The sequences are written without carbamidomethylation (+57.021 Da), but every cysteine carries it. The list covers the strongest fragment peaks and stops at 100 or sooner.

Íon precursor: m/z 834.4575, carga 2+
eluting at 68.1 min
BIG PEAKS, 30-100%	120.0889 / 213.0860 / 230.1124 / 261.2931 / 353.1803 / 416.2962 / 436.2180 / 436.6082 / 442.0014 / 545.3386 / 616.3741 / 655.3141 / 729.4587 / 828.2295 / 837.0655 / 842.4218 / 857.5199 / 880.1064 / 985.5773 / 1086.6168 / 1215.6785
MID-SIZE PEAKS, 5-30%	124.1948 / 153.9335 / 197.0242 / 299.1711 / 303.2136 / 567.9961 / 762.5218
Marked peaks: 230.1124 internal-QT; 303.2136 y2; 353.1803 b3; 416.2962 y3; 436.2180 b4-H2O; 545.3386 y4; 616.3741 y5; 729.4587 y6; 857.5199 y7; 985.5773 y8; 1086.6168 y9
Top hit: (pyro)-QIQTQTQQLAELRK - 99%
Chemical formula: C71H122N22O24 | Theoretical neutral mass: 1666.9002 Da | Share of listed intensity explained: 52% | Backbone bonds with an ion: 9 of 13 | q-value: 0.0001 | Source protein: Myosin-10-like (myh14, A0A671X9Y8) | Residues: 1425-1438 | Taxon: Sparus aurata | Precursor neutral mass: 1666.900 Da

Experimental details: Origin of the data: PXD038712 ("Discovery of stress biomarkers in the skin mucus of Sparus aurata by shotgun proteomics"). The sample was obtained from Sparus aurata. The sample: material: skin mucus; treatment: hypoxia. Protease for the digest: trypsin. The spectra were recorded on Q Exactive.